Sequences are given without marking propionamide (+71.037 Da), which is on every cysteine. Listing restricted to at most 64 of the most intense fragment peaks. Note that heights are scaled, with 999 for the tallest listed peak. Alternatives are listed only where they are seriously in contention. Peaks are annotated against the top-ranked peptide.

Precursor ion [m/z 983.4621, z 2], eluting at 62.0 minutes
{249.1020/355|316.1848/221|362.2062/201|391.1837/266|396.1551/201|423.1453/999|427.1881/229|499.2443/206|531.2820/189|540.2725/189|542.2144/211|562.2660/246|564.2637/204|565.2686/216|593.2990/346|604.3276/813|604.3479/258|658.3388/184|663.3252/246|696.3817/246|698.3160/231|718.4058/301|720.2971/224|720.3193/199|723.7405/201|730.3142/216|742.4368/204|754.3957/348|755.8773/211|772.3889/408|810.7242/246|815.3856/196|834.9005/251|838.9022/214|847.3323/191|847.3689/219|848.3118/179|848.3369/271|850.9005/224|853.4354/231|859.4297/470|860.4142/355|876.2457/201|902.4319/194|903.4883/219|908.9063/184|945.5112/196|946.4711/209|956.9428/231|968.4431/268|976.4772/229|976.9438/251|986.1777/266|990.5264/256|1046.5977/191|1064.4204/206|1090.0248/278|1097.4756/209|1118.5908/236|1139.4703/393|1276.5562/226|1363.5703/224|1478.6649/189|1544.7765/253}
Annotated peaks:
- 362.2062: y4
- 604.3276: y6
- 903.4883: y8
- 1118.5908: y10
- 772.3889: y14++
- 859.4297: y15++
- 249.1020: b2
- 423.1453: b3
- 848.3369: b7
- 850.9005: y15-NH3++
Peptide call: [Gln->pyro-Glu]-QHCPAQESQWLELSGAK
Confidence: fairly high
Other candidates: -
Modified residues: cyclisation to pyroglutamate on the N-terminus
Chemical formula: C85H128N24O28S
Precursor mass error: +2.3 ppm
Explained intensity: 25%
Protein's organism: Homo sapiens

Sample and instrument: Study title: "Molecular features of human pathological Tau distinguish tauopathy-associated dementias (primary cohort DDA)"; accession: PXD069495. The sample was taken from Homo sapiens. Sample conditions: material: cerebral cortex; clinical group: Alzheimer disease; extract: sarkosyl-insoluble fraction. The protein sample was treated with trypsin for digestion. Instrument: timsTOF Pro.